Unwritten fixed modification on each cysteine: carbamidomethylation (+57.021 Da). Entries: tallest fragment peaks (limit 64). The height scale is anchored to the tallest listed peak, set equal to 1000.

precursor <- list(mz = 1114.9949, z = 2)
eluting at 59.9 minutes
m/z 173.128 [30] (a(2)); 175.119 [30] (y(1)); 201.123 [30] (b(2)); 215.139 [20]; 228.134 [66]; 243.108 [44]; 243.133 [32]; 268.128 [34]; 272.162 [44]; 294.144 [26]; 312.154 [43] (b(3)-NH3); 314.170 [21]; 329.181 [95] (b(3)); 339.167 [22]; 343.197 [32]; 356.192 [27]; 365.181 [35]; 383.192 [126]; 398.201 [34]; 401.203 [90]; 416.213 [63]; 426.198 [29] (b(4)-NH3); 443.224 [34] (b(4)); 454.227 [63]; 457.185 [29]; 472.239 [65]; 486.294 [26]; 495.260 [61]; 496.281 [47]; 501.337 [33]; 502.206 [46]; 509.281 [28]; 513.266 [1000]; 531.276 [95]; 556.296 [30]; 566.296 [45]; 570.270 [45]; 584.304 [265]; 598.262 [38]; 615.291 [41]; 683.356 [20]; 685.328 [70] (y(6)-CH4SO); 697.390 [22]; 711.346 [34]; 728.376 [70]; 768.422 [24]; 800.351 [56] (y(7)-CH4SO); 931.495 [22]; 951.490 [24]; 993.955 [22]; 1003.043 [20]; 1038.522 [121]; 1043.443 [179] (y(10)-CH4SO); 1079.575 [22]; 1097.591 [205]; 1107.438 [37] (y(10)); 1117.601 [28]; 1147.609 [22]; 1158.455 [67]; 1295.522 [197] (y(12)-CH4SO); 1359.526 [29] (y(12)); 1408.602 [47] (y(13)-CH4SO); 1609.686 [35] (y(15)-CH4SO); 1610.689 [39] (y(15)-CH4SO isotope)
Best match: SLQNLSNLHDGADDENSM[Oxidation]PR 0.90
PTMs: oxidation on M18 | Formula: C88H141N29O37S | Theoretical neutral mass: 2227.9764 Da | Mass error: -0.5 ppm | Backbone bonds with an ion: 6 of 19 | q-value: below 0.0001 | Order not shown by the fragments: S1-L2, L5-L8, H9-D10, G11-P19

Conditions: The sample was sourced from Schistosoma mansoni. Sample conditions: material: male posterior third (back end); time: adult, 45 days after mouse infection; sex: male. The proteins underwent trypsin digestion.